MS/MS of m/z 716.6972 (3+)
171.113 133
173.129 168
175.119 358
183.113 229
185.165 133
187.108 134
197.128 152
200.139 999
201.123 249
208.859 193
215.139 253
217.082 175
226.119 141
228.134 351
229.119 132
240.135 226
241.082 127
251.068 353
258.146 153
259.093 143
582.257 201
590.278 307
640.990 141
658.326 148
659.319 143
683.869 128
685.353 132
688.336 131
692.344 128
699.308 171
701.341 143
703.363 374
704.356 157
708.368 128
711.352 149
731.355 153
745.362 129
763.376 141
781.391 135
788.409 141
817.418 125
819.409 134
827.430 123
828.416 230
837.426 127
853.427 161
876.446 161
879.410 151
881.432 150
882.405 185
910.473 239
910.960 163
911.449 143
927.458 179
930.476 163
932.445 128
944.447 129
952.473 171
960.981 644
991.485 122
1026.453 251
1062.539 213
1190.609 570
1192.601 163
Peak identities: 590.278 = y5 | 703.363 = y6 +L | 930.476 = y8 +NI | 1190.609 = y10 +PY | 788.409 = y13++ +EKK | 910.473 = y15++ +DE | 960.981 = y16++ +T | 640.990 = y16+++ | 228.134 = b2 +NL | 685.353 = y6-H2O | 952.473 = y16-NH3++ | 200.139 = a2
Leading candidate: NLTDEEKKPYNILAQEDK
Match probability: 0.90
Chemical formula: C93H150N24O34
Calculated monoisotopic mass: 2147.0746 Da
Share of listed intensity explained: 33%
Order not shown by the fragments: N1-L2, D4-E5, E6-K8, P9-Y10, N11-I12, A14-K18

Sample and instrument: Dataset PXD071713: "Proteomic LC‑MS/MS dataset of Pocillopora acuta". Sample species: Pocillopora acuta. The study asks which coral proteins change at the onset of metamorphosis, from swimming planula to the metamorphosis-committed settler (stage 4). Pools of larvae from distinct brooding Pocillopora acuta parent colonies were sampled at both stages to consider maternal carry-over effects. Recorded for this sample: material: whole larvae (pool of 10); time: planula larva. The protein sample was treated with trypsin for digestion. Measured on Q Exactive HF (HCD).